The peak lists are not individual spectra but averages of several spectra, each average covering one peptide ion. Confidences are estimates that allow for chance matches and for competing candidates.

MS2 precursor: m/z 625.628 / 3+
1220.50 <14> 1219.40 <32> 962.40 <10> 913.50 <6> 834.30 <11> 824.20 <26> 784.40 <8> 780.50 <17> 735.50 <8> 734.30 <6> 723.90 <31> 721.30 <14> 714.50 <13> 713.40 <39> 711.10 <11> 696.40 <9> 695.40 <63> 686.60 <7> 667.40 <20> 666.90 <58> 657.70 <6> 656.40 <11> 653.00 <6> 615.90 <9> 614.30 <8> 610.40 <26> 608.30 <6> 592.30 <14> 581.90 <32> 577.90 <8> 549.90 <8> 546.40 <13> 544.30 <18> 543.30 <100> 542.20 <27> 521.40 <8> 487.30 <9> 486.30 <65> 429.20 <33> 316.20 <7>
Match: SQNVYELQEAGIGGIC[+57.0215]H [99%]
Molecular formula: C79H123N23O28S | Calculated monoisotopic mass: 1873.8629 Da | Share of listed intensity explained: 82% | Backbone bonds with an ion: 10 of 16 | Protein: Vitellogenin-2 (VTG2, P02845) | Residues: 147-163 | Protein's organism: Gallus gallus | Stretches of unproven order: S1-Y5, G14-I15, C16-H17
Peaks accounted for: 316.20: y2, 429.20: y3 or b4, 486.30: y4, 487.30: y4 13C, 521.40: y10²⁺, 543.30: y5, 544.30: y5 13C, 546.40: b9²⁺, 577.90: y11²⁺, 581.90: b10²⁺, 592.30: b5, 610.40: b11²⁺, 656.40: y6, 657.70: b12-H2O²⁺, 666.90: b12²⁺, 686.60: b13-H2O²⁺, 695.40: b13²⁺ or y7-H2O, 713.40: y7, 714.50: y7 13C, 721.30: b6, 723.90: y13²⁺ or b14²⁺, 780.50: b15²⁺, 784.40: y8, 834.30: b7, 913.50: y9, 962.40: b8, 1219.40: b11, 1220.50: b11 13C

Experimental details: Sample from Gallus gallus. Fragmentation by CID. The fragment scans are low resolution (about ±0.5 m/z).